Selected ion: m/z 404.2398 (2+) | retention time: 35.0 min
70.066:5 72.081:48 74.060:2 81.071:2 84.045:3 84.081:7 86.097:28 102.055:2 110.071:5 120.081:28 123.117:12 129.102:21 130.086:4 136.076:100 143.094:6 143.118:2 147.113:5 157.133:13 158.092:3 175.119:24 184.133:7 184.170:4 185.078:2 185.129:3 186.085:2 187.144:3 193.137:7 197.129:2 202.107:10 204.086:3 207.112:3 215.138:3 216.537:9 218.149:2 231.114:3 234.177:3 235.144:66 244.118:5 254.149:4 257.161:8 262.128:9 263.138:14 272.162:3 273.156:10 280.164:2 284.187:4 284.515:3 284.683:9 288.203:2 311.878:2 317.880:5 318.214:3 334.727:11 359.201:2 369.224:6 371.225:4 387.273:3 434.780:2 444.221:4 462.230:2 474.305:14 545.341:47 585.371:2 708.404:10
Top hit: VYASIVR - confident, 99%
Modifications: none
Calculated monoisotopic mass: 806.4650 Da
Mass error: +0.0 ppm
Explained intensity: 58%
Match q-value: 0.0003
Protein match: Lactase/phlorizin hydrolase (Lct, F8VPT3)
Position in protein: 1834-1840
Observed mass: 806.465 Da
Order not shown by the fragments: I5-V6
Assignments:
136.076 → imm. Y
235.144 → a2
72.081 → imm. V
545.341 → y5
86.097 → imm. L/I
175.119 → y1
474.305 → y4
263.138 → b2
708.404 → y6
257.161 → y2-NH3
254.149 → int. ASI-H2O
272.162 → int. ASI
387.273 → y3
158.092 → y1-NH3

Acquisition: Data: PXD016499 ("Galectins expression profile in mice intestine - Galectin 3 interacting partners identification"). The sample is from Mus musculus. Proteins were cut into peptides with trypsin. Peptides were fragmented with HCD.